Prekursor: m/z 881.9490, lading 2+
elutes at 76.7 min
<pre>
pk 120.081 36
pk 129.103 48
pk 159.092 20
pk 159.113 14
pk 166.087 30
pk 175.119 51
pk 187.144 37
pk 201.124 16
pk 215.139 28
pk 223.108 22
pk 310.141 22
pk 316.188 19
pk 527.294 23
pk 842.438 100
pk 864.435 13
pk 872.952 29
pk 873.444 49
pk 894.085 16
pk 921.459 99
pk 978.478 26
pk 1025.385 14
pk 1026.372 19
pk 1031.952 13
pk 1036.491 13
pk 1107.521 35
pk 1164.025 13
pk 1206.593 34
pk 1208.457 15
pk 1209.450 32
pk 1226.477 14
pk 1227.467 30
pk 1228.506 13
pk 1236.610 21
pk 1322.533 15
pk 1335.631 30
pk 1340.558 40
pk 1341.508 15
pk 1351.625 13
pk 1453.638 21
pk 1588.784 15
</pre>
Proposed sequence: LAARDTVDGWFNIER
Match probability: 90%
Elemental formula: C78H119N23O24 | Mass error: +2.0 ppm | Intensity explained: 45% | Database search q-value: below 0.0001 | Residues the ladder does not order: L1-R4, T6-V7, W10-E14
Assigned peaks: 120.081 imm. F, 159.092 imm. W, 175.119 y1, 201.124 internal TV, 527.294 b5, 842.438 b8, 864.435 y6, 872.952 parent-H2O^2, 873.444 parent-NH3^2, 921.459 y7, 1036.491 y8, 1236.610 y10, 1351.625 y11, 1588.784 b14

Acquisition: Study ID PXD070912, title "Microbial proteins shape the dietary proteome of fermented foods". Recorded for this sample: material: tempeh; extract: SDS lysate, S-Trap tryptic peptides. The protease used was trypsin. Instrument: Orbitrap Exploris 480 (fragmentation by HCD).